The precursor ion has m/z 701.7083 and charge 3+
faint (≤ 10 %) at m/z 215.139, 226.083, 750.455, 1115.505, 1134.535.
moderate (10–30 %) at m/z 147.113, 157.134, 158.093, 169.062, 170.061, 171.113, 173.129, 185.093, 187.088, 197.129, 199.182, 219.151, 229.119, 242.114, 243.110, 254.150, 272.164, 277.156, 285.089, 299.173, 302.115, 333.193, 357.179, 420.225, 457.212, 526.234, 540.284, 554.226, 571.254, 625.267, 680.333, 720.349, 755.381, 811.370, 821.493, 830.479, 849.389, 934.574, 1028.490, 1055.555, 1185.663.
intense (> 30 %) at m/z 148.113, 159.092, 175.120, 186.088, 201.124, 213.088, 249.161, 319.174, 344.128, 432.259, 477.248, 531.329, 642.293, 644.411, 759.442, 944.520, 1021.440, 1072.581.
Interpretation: YIPDMLNAIQNADLVIGSR (99%)
PTMs: none
Formula: C92H151N25O29S
Mass error: +9.5 ppm
Intensity explained: 41%
Bond coverage: 11 of 18
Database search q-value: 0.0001
Protein: Putative undecaprenyl-phosphate mannosyltransferase (KsCSTR_15630, Q1Q1P2)
Residues whose order the peaks leave open: Y1-I2, P3-A8, G17-S18
Annotated peaks:
158.09: y1-NH3
175.12: y1
249.16: a2
277.16: b2
299.17: int(LNA)
319.17: y3
344.13: int(PDM)
432.26: y4
457.21: int(IPDM)
531.33: y5
571.25: int(PDMLN)
642.29: int(PDMLNA)
644.41: y6
759.44: y7
830.48: y8
944.52: y9
1055.56: y10-NH3
1072.58: y10
1185.66: y11

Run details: Species in the dataset: Candidatus Kuenenia stuttgartensis and Candidatus Brocadia sapporoensis. Sample conditions: material: enrichment culture biomass. Proteolysis was carried out with trypsin. Acquisition details: instrument Q Exactive, fragmentation HCD.